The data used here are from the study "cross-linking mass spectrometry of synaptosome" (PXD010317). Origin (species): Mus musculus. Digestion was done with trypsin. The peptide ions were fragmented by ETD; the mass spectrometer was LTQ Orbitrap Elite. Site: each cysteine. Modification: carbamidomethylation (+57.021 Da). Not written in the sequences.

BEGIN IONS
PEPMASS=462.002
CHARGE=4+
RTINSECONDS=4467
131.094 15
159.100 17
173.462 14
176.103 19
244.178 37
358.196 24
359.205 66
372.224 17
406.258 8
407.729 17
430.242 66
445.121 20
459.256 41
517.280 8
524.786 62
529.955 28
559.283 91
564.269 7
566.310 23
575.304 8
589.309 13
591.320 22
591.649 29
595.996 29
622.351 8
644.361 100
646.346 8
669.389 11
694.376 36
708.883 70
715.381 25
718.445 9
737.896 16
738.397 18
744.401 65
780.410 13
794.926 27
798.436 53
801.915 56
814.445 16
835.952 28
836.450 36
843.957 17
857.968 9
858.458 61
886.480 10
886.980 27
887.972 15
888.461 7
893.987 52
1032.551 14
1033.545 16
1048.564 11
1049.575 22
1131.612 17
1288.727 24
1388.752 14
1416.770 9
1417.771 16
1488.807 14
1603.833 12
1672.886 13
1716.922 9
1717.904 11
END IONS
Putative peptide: GTVPSLPEHPVREADLK (0.99)
Modifications: none; Elemental formula: C81H133N23O26; Theoretical neutral mass: 1843.9792 Da; Share of listed intensity explained: 73%; Bond coverage: 13 of 16; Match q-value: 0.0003; From protein: Calmodulin-regulated spectrin-associated protein 3 (Camsap3, Q80VC9); Observed mass: 1843.979 Da; Order taken from the database: V3-P4, L6-P7, H9-P10
Matched peaks: 131.09 z1, 176.10 c2, 244.18 z2, 358.20 z6++, 359.21 z3, 372.22 c4, 407.73 z7++, 430.24 z4, 459.26 c5, 524.79 z9++, 559.28 z5, 566.31 c11++, 575.30 y5, 589.31 z10++, 591.32 z16+++, 591.65 z16+++ isotope, 644.36 c12++, 669.39 c7, 694.38 z12++, 708.88 c13++, 715.38 z6, 737.90 z13++, 738.40 z13++ isotope, 744.40 c14++, 798.44 c8, 801.92 c15++, 835.95 z15++, 836.45 z15++ isotope, 858.46 c16++, 886.48 z16++, 1032.55 c10, 1048.56 z9, 1049.58 z9+H, 1131.61 c11, 1388.75 z12+H, 1416.77 c13